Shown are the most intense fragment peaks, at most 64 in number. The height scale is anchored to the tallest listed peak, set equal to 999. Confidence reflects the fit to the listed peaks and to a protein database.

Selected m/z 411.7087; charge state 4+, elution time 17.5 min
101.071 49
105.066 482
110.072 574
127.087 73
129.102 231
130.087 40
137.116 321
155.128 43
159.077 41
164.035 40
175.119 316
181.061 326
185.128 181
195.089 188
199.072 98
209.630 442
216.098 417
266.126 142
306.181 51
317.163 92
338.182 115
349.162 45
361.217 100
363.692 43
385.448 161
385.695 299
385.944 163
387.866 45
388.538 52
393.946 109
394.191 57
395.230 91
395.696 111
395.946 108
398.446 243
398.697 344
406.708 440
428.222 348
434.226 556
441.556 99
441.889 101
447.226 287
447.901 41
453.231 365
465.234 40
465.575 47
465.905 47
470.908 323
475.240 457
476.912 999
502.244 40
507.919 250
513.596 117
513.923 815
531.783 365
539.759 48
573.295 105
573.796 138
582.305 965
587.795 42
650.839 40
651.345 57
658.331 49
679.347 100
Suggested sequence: SQAGHTLHHQESRR
Match probability: 99%
Mods: none | Theoretical neutral mass: 1642.8036 Da | Share of listed intensity explained: 53% | Protein: Plakophilin-2 (PKP2, Q99959) | Protein positions: 172-185
Matched peaks: y1 (175.12), y3^2 (209.63), y5^2 (338.18), y6^2 (406.71), y7^2 (475.24), y7^3 (317.16), y8^2 (531.78), y9^2 (582.31), y9^3 (388.54), y10^2 (650.84), y10^3 (434.23), y11^2 (679.35), y11^3 (453.23), y12^3 (476.91), b2 (216.10), y5-NH3 (658.33), y9-H2O^2 (573.30), y9-NH3^2 (573.80), b2-NH3 (199.07), internal-GH (195.09), internal-HQ (266.13), imm(Q) (101.07), imm(H) (110.07), y10^2 M+1 (651.35)

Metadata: The biological source of the sample is Homo sapiens. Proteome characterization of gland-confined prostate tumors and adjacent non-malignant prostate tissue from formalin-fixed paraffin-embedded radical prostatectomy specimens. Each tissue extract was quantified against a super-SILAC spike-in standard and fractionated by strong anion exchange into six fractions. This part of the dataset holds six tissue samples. Conditions of this sample: material: FFPE prostate tissue; extract: whole cell protein extract; method: super-SILAC spike-in, SAX fractionation, Q Exactive. Proteolytic enzyme: trypsin. Ions fragmented via HCD.